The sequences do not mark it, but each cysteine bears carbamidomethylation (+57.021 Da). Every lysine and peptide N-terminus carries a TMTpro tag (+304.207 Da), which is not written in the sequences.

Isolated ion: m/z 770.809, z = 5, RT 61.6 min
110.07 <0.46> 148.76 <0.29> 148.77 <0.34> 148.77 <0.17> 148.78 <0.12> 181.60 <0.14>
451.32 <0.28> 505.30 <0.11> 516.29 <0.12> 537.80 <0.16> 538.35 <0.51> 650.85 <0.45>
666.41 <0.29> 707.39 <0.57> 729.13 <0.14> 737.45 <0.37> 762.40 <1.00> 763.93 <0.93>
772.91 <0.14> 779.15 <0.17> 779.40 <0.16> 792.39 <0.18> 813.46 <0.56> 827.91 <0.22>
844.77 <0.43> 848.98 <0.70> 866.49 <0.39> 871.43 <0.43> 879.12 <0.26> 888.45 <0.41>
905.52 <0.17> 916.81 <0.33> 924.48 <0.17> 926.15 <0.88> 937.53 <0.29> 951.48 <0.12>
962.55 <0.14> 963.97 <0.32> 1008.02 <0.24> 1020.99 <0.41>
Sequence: AEAADLRPGDIIVAINGQSAENMLHAEAQSK + a sodium ion in place of a proton (+21.982 Da) (site open)
Match probability: 0.90
Neutral mass: 3849.009 Da
Identified fragments: Imm-H at 110.07; y1 at 451.32; b2 at 505.30; b7²⁺ at 516.29; y7²⁺ at 537.80; y2 at 538.35; b10²⁺ at 650.85; y3 at 666.41; b11²⁺ at 707.39; y4 at 737.45; b5 at 762.40; b12²⁺ at 763.93; y11²⁺ at 792.39; b13²⁺ at 813.46; y12²⁺ at 827.91; b14²⁺ at 848.98; y5 at 866.49; y13²⁺ at 871.43; b15²⁺ at 905.52; y6 at 937.53; b16²⁺ at 962.55; y15²⁺ at 963.97; y16²⁺ at 1020.99

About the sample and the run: The sample was prepared from Mus musculus. Recorded for this sample: multiplex: pooled TMTpro-16plex channels of mixed experimental conditions. The proteins were cleaved with trypsin. The instrument in this experiment was Orbitrap Eclipse; ions were fragmented by HCD.